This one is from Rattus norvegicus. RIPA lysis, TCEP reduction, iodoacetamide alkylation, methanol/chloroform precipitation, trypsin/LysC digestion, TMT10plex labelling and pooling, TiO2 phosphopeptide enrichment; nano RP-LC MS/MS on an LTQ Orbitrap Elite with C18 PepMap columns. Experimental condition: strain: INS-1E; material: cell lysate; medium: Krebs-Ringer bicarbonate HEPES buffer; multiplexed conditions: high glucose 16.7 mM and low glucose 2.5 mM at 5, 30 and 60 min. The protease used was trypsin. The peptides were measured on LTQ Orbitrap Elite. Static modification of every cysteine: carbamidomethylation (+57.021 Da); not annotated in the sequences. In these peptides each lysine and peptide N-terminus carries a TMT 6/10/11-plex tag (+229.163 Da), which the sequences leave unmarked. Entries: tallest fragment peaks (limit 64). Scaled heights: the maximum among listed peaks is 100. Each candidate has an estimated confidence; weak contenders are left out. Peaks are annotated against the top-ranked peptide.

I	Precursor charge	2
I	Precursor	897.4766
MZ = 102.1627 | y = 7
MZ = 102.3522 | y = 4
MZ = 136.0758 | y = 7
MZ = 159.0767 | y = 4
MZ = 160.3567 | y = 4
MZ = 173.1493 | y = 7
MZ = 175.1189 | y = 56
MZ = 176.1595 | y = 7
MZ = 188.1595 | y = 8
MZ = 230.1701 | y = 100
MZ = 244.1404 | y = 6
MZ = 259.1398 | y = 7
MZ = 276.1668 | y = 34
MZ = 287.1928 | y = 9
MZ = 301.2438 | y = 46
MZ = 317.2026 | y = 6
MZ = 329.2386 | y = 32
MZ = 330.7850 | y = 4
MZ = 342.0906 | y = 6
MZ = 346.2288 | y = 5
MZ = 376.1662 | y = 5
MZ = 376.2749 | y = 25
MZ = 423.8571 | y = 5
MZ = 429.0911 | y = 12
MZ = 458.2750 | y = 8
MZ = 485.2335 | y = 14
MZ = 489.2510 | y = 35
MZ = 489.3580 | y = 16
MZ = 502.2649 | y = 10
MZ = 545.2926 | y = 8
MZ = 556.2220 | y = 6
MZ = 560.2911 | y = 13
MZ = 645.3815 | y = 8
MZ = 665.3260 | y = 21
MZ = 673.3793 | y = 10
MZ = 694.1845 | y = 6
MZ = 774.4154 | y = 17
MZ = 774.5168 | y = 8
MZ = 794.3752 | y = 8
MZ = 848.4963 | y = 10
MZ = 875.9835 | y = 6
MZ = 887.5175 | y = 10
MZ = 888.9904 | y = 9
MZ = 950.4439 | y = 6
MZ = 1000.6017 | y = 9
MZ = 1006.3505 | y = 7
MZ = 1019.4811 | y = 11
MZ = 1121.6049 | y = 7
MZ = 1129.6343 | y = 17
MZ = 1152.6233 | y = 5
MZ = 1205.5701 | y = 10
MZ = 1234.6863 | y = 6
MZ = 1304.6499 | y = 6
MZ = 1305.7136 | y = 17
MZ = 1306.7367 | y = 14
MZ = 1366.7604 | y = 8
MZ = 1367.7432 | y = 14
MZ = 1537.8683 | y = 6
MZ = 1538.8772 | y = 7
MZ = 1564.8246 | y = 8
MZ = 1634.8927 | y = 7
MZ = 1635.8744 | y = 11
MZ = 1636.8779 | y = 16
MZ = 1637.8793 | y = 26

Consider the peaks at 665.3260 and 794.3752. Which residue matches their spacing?
The residue matching the gap of 129.0492 is glutamate (E), residue mass 129.0426.

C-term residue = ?
Arginine, symbol R.

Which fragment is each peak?
175.1189 y1 +R, 276.1668 y2 +T, 502.2649 y4 +PE, 665.3260 y5 +Y, 794.3752 y6 +E, 1121.6049 y9 +TLL, 1234.6863 y10 +L, 1305.7136 y11 +A, 287.1928 b1 +G, 489.2510 b3 +SD, 560.2911 b4 +A, 673.3793 b5 +L, 774.4154 b6 +T, 887.5175 b7 +L, 1000.6017 b8 +L, 1129.6343 b9 +E, 259.1398 y2-NH3, 485.2335 y4-NH3, 346.2288 a2, 645.3815 a5, 136.0758 immonium Y, 230.1701 intact tag

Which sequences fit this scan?
GSDALTLLEYPETR
P(correct): 99%

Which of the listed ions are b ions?
b1, b3, b4, b5, b6, b7, b8 and b9.

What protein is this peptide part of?
CDK5 regulatory subunit-associated protein 3 (Cdk5rap3, Q9JLH7), residues 335 to 348.

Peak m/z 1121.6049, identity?
That peak, m/z 1121.6049, is y9: the last 9 residues (TLLEYPETR), charge 1+.

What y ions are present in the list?
y1, y2, y4, y5, y6, y9, y10 and y11.